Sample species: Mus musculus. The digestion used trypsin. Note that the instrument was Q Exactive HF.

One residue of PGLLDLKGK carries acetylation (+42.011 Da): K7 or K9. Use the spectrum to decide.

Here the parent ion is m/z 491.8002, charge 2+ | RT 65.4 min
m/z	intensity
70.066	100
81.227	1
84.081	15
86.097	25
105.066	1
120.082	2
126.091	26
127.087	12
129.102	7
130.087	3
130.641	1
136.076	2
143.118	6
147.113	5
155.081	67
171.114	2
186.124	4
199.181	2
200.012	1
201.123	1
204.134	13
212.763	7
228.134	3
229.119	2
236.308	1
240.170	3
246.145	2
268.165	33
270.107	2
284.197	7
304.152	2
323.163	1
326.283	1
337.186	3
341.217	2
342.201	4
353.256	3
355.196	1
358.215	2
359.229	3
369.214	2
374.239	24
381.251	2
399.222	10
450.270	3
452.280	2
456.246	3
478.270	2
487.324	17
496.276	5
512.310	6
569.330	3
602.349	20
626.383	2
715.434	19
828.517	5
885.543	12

The site that agrees with y1 at 147.113 and y2 at 204.134 is K7 and not K9. K7 is the modified position, so the peptide reads PGLLDLK[Acetyl]GK.

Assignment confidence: 99%
What each peak is:
mz,ion
70.066,imm. P
155.081,b2
268.165,b3
126.091,imm. K(ac)-NH3
86.097,imm. L/I
374.239,y3
602.349,y5
715.434,y6
487.324,y4
84.081,imm. K-NH3
204.134,y2
127.087,a2
885.543,y8
399.222,internal DLK[Acetyl]
129.102,y1-H2O
284.197,internal LK[Acetyl]
512.310,internal LDLK[Acetyl]
143.118,imm. K(ac)
828.517,y7
496.276,b5
147.113,y1
342.201,internal LLD
186.124,y2-H2O
240.170,a3
353.256,a4
228.134,internal K[Acetyl]G
130.087,y1-NH3
456.246,internal DLK[Acetyl]G
381.251,b4
478.270,b5-H2O
341.217,internal LK[Acetyl]G
229.119,internal LD
171.114,internal GL
201.123,internal LD-CO